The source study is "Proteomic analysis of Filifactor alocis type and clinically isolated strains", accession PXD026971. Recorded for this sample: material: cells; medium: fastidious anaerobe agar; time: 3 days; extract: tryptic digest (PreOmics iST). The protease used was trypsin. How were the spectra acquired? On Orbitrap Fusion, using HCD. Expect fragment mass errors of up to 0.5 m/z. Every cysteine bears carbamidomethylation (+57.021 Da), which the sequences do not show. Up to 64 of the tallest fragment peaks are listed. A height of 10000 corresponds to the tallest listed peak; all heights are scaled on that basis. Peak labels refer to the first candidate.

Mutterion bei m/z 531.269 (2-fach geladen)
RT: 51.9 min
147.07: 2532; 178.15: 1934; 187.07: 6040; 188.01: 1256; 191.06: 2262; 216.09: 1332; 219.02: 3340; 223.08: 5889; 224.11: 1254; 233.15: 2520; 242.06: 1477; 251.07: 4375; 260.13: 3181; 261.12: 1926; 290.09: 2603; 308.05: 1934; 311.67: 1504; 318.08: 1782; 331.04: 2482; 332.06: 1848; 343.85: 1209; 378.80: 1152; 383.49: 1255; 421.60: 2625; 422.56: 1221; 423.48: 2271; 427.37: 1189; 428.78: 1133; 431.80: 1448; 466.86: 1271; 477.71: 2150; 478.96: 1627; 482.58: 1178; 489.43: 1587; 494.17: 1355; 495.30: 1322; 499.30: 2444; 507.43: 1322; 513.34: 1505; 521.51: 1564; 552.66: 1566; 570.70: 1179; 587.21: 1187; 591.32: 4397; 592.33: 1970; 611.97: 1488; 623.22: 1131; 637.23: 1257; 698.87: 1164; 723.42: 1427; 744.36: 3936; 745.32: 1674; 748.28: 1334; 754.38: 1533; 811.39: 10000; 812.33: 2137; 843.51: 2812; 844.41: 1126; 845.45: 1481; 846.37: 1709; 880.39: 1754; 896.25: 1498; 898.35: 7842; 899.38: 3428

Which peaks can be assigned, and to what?
y1 +K: 147.07
y2 +L: 260.13
y3 +A: 331.04
y4 +Y: 494.17
y5 +P: 591.32
y6 +Y: 754.38
y7 +G: 811.39
y8 +S: 898.35
b2 +YS: 251.07
b3 +G: 308.05
y8-H2O: 880.39
b3-H2O: 290.09
a2: 223.08
y5 iso1: 592.33
y7 iso1: 812.33
y8 iso1: 899.38

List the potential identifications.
{"YSGYPYALK": 0.99}